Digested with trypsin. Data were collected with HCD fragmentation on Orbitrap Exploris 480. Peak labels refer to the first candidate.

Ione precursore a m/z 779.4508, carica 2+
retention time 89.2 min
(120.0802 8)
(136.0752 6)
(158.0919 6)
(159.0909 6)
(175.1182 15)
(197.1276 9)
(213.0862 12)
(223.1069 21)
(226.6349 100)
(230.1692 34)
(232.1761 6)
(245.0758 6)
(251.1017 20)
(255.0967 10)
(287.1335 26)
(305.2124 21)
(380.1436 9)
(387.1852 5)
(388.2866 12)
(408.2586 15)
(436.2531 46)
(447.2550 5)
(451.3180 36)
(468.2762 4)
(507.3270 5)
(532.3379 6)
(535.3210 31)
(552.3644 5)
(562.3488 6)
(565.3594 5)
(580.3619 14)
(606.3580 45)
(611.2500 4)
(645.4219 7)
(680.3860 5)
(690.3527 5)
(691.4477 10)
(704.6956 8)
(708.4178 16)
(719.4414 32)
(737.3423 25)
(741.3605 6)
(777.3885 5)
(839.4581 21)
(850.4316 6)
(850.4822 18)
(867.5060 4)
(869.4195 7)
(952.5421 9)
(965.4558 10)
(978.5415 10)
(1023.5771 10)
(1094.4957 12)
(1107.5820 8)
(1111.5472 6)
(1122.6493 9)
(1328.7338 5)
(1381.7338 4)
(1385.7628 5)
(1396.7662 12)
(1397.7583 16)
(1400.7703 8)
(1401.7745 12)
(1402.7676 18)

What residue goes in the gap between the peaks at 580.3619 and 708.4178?
A difference of 128.0559 is observed; it matches glutamine (Q), residue mass 128.0586.

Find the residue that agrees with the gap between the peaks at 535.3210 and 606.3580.
The residue matching the gap of 71.0370 is alanine (A), residue mass 71.0371.

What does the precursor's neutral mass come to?
Multiplying (m/z − 1.00728) by 2 gives a neutral mass of 1556.887 Da.

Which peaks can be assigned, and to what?
451.3180 = y1 +K(+304.21) | 580.3619 = y2 +E | 708.4178 = y3 +Q | 839.4581 = y4 +M | 952.5421 = y5 +L | 1023.5771 = y6 +A | 1122.6493 = y7 +V | 436.2531 = b1 +(+304.21)-M | 535.3210 = b2 +V | 606.3580 = b3 +A | 719.4414 = b4 +L | 850.4822 = b5 +M | 978.5415 = b6 +Q | 1107.5820 = b7 +E | 562.3488 = y2-H2O | 408.2586 = a1 | 507.3270 = a2 | 691.4477 = a4 | 305.2124 = cleaved tag

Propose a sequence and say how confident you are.
(+304.21)-MVALMQEK(+304.21) - 0.99

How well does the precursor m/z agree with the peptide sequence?
Theory gives m/z 779.4531; the error is then -2.9 ppm.

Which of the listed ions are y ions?
y1, y2, y3, y4, y5, y6 and y7.

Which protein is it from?
Myosin-4 (Myh4, Q5SX39), residues 881 to 888; it is shared, with other genes numbering 1.